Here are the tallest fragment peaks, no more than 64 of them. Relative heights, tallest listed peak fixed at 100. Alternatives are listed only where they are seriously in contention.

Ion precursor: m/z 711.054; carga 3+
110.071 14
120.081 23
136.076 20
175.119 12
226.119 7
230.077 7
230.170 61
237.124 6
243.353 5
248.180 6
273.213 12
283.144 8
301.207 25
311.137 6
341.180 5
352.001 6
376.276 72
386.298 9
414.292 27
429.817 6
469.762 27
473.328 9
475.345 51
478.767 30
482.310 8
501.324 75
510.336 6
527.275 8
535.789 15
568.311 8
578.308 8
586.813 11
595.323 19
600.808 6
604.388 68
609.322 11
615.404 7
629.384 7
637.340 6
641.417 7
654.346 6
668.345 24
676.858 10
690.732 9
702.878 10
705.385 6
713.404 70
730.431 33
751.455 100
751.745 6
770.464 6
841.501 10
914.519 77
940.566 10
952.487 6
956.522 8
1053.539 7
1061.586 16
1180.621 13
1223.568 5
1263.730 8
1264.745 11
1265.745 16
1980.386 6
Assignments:
* 120.081 = Imm-F
* 136.076 = Imm-Y
* 230.077 = int DN
* 230.170 = intact tag
* 283.144 = int FY-CO
* 311.137 = int FY
* 376.276 = y1
* 469.762 = b7-H2O 2+
* 475.345 = y2
* 478.767 = b7 2+
* 527.275 = b8-NH3 2+
* 535.789 = b8 2+
* 600.808 = b9-NH3 2+
* 604.388 = y3
* 609.322 = b9 2+
* 705.385 = p-NH3 3+
* 751.455 = y4
* 841.501 = b6
* 914.519 = y5
* 956.522 = b7
* 1053.539 = b8-NH3
* 1061.586 = y6
Match: AISPDK[TMT6plex]DNFYFEVK[TMT6plex]
Estimated probability: 0.99
Competing matches: none in contention
Modified residues: a TMT 6/10/11-plex tag on K6 and a TMT 6/10/11-plex tag on K14; Share of listed intensity explained: 53%; Cleavages seen: 8 of 13; Protein match: proton-translocating NAD(P)(+) transhydrogenase (NNT, A0ABI7ZK95); Taxon: Felis catus

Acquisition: The sample originates from Felis catus. Experimental condition: material: kidney medulla. Proteolytic enzyme: trypsin. Instrument of acquisition: Orbitrap Fusion Lumos.